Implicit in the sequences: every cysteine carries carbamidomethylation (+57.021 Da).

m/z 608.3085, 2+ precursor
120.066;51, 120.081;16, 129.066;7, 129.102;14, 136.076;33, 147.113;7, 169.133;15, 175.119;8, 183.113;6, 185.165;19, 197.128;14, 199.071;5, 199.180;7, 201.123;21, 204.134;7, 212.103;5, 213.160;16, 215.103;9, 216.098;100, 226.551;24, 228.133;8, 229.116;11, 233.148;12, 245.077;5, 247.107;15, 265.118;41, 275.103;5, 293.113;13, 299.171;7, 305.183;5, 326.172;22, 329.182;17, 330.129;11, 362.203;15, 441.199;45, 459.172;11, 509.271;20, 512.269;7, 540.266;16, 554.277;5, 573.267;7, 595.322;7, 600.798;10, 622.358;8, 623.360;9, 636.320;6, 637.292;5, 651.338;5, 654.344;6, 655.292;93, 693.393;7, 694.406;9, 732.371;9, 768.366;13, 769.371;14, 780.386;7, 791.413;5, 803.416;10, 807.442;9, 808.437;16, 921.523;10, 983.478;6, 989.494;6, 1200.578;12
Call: TNIPVEDVDIT (prob. 99%)
Mass error: -0.5 ppm | Explained intensity: 43% | Bonds covered: 6 of 10 | Protein match: Redox-sensing transcriptional repressor Rex (rex, H9UBS4) | Residues: 180-190 | Organism: Fervidobacterium pennivorans | Neutral mass: 1214.602 Da | Residues the ladder does not order: T1-N2, P4-E6, V8-D9
Labelled peaks: 120.066 -> y(1); 199.071 -> b(2)-17; 216.098 -> b(2); 233.148 -> y(2); 326.172 -> int(PVE); 329.182 -> b(3); 330.129 -> int(DVD); 441.199 -> int(PVED); 459.172 -> int(EDVD); 540.266 -> int(PVEDV); 654.344 -> b(6); 655.292 -> int(PVEDVD); 769.371 -> b(7); 983.478 -> b(9)

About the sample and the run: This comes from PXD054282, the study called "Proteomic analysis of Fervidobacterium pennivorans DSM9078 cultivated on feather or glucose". Origin (species): Fervidobacterium pennivorans DSM 9078. Sample details: strain: DSM 9078; genome: CP003260. Digestion enzyme: trypsin. Measurements were performed with Orbitrap Exploris 480 as the instrument.